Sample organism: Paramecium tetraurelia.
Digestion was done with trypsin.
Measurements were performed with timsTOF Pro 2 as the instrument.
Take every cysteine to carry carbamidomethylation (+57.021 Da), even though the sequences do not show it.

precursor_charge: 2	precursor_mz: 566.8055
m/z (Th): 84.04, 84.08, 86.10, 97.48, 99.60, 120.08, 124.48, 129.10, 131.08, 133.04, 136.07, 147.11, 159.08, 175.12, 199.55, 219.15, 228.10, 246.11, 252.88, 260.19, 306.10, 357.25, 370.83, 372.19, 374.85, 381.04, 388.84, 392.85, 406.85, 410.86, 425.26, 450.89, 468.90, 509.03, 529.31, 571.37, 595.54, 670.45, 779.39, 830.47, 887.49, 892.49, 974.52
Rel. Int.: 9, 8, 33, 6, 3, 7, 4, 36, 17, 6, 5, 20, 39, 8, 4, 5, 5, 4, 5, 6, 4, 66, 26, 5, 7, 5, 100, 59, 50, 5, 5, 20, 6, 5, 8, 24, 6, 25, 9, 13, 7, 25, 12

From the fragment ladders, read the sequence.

Precursor record: m/z 566.8055 | charge 2+ | neutral mass 1131.596 Da.

y-ion series, C-terminus onward, starting at 19.018 (water plus a proton):
y1 147.11: +128.09 = K
y2 260.19: +113.08 = L/I
y3 357.25: +97.06 = P
y5 571.37: +214.12 = a gap, perhaps L/I + T
y6 670.45: +99.08 = V
y7 830.47: +160.02 = C(+57.02)
y8 887.49: +57.02 = G
y9 974.52: +87.03 = S
Delta mass, final y ion to intact peptide (MH+): 158.08 = a gap, perhaps A + S, or G + T

The b ladder begins at 1.007 (a proton) and is read from the N-terminus:
b2 159.08: +158.07 = a gap, perhaps A + S, or G + T
b3 246.11: +87.03 = S

The steps fix <gap 158.07>SGCV<gap 214.12>PLK, where a mass stands for residues that they leave open. L stands for leucine or isoleucine, which have the same mass.

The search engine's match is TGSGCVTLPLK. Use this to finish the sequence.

TG weighs 158.069, for the gap of 158.07.
TL weighs 214.132, for the gap of 214.12.
Whole peptide: calculated 1131.596 Da, measured 1131.596.

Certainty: secure, 99%
Assigned peaks: 357.25 is y3; 159.08 is b2; 129.10 is y1-H2O; 86.10 is Imm-L/I; 670.45 is y6; 571.37 is y5; 147.11 is y1; 131.08 is a2; 830.47 is y7; 974.52 is y9; 84.08 is Imm-K-NH3; 887.49 is y8; 260.19 is y2; 133.04 is Imm-C(cam); 228.10 is b3-H2O; 246.11 is b3